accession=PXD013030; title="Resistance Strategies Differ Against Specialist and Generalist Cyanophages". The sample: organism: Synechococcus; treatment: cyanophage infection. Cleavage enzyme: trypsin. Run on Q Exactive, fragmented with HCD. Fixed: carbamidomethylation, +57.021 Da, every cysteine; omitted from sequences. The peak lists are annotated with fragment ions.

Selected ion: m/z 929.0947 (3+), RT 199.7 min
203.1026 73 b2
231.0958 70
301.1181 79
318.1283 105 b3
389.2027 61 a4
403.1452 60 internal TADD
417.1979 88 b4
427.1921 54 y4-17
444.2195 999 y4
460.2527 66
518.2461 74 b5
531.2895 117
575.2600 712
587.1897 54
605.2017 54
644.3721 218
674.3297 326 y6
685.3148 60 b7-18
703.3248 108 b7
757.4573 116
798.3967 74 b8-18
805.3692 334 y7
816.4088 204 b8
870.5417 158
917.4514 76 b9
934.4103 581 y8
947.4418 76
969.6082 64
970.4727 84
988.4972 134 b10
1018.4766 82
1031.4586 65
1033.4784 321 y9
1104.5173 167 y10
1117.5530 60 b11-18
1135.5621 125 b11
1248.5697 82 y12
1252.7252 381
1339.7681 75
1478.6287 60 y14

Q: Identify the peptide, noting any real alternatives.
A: TTDVTGQITAFTADDGSAVEMVMPGDR
Confidence: 99%
Alternatives: none in contention

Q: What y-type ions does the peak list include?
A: y4, y6, y7, y8, y9, y10, y12 and y14.

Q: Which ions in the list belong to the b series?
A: b2, b3, b4, b5, b7, b8, b9, b10 and b11.

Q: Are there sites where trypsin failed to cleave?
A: The peptide contains none.